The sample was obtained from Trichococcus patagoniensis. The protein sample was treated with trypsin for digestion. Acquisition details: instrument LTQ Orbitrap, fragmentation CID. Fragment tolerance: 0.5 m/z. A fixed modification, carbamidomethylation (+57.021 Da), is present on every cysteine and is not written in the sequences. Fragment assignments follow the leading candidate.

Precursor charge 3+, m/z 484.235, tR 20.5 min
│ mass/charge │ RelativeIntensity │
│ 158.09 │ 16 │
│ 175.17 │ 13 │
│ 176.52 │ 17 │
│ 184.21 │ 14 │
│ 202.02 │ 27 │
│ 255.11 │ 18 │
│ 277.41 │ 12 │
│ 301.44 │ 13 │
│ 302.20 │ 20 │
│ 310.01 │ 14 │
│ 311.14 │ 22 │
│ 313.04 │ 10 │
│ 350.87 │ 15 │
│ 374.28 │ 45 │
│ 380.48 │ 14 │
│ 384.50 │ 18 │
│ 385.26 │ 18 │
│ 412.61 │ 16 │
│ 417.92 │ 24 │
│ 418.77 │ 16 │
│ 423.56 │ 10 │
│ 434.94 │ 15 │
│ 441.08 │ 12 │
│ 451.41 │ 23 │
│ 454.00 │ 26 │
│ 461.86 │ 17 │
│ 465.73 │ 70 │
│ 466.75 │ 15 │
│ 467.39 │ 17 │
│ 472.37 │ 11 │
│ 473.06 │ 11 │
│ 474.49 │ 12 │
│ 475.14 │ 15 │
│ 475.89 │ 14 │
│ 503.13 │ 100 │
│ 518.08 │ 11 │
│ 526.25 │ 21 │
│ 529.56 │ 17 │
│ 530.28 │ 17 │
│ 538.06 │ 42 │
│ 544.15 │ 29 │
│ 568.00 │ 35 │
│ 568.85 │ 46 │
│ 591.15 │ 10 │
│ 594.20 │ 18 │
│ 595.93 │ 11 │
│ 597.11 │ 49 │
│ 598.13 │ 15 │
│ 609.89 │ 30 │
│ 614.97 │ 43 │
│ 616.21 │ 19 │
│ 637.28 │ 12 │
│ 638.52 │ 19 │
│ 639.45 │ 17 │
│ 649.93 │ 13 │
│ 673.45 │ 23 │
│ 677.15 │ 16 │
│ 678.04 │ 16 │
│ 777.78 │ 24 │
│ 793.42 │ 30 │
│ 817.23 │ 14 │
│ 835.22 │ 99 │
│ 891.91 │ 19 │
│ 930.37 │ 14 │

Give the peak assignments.
ion	m/z
y3	374.28
b10-H2O++	465.73
b5	473.06
y4	503.13
b11-H2O++	530.28
b6	544.15
b7-H2O	597.11
b7-H2O isotope	598.13
y5	616.21
b9-H2O	817.23
b9	835.22

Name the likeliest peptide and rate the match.
ANTDAAAYGIEQAR 99%

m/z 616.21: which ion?
At m/z 616.21: y5, corresponding to the last 5 residues (IEQAR), charge 1+.

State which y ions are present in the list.
y3, y4 and y5.

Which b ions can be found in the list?
b5, b6 and b9.